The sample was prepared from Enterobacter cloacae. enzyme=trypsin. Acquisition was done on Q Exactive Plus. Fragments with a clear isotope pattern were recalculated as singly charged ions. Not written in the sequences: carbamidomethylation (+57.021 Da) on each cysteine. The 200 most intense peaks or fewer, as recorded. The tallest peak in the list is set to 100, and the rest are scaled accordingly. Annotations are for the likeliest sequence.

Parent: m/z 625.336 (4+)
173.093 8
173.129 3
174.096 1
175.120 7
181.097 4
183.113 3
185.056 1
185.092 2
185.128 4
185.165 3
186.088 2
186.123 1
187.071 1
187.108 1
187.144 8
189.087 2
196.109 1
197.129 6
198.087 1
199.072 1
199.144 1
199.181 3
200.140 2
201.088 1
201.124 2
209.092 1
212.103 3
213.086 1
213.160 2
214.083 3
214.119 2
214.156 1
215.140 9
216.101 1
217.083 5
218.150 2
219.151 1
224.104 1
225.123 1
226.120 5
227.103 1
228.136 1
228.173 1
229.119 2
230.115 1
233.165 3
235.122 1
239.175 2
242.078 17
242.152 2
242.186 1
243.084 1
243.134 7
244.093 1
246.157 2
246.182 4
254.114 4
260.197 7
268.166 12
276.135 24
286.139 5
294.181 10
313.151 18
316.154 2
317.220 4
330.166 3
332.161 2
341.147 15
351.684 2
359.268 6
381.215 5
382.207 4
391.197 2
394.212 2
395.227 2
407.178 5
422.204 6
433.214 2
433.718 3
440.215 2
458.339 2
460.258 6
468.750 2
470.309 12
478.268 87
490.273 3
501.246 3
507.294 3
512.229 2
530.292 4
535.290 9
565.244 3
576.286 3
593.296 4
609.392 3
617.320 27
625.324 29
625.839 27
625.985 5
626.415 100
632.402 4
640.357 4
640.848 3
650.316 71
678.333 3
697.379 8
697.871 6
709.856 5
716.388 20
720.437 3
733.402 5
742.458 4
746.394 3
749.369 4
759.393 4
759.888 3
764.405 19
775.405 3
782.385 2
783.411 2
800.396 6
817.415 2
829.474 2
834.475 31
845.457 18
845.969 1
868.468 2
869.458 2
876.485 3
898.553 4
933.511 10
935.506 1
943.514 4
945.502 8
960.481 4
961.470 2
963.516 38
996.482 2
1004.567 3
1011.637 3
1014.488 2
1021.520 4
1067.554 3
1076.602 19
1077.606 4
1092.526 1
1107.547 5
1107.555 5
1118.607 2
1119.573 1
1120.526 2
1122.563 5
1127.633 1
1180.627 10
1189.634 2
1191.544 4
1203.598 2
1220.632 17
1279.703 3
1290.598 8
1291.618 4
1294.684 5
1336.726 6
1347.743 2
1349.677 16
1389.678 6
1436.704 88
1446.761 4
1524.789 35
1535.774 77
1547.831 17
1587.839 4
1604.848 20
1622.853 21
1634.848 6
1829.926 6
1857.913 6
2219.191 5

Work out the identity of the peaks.
294.18 y2, 381.22 y3, 478.27 y4, 593.30 y5, 650.32 y6, 382.21 y7^2+, 876.49 y8, 933.51 y9, 716.39 y15^2+, 276.14 b2, 407.18 b3, 800.40 b7, 1067.55 b10, 1180.63 b11, 394.21 b11^3+, 1279.70 b12, 640.36 b12^2+, 1336.73 b13, 697.38 b14^2+, 783.41 b16^2+, 1622.85 b17, 868.47 b18^2+, 460.26 y4-18, 782.39 b7-18, 440.22 b8-18^2+, 1446.76 b15-18, 1547.83 b16-18, 1604.85 b17-18, 186.09 int GGA, 212.10 int GAT-18, 214.12 int VGG, 230.12 int GAT, 268.17 int PVA, 286.14 int IGD, 332.16 int PSF

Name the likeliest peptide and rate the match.
FQMAGHKPVALVGGATGLIGDPSFK, 99%

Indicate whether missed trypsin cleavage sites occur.
No, none.

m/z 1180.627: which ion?
The peak at m/z 1180.627 is b11: the first 11 residues (FQMAGHKPVAL), charge 1+.

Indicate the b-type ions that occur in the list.
b2, b3, b7, b10, b11, b12, b13, b14, b16, b17 and b18.